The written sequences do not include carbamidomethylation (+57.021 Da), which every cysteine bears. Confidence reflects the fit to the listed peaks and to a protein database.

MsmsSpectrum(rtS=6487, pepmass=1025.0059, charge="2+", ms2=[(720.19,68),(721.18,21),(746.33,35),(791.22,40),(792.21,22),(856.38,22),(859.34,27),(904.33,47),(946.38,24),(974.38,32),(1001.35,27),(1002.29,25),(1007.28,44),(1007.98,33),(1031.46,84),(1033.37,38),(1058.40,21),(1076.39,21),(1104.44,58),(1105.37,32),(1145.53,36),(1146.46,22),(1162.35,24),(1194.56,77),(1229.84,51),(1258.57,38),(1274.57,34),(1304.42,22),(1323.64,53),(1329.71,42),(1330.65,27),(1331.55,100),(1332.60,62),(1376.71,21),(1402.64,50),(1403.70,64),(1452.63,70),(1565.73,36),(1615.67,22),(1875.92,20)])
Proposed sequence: YAIDALAGGLAELANGDMAGR (highly likely)
Mods: none
Mass error: -1.2 ppm
Intensity explained: 48%
Neutral mass: 2047.997 Da
Order not shown by the fragments: Y1-L6, G9-L10, N15-D17, M18-R21
Matched peaks: y7 720.19; y8 791.22; y9 904.33; y10 1033.37; y11 1104.44; y13 1274.57; y14 1331.55; y15 1402.64; b12 1145.53; b13 1258.57; b14 1329.71; b17 1615.67; y7 isotope 721.18; y8 isotope 792.21; y11 isotope 1105.37; b12 isotope 1146.46; b14 isotope 1330.65; y14 isotope 1332.60

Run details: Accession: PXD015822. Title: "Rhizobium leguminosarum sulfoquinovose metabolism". The sample under study is from Rhizobium cf. leguminosarum. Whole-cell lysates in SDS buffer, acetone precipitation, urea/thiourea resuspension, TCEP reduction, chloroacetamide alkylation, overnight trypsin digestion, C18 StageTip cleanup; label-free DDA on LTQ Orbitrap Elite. Experimental condition: material: whole cell lysate; treatment: sulfoquinovose. Digestion of the proteins employed trypsin. MS/MS on LTQ Orbitrap Elite, fragmentation by CID. Fragment masses are of low resolution, good to about 0.5 m/z.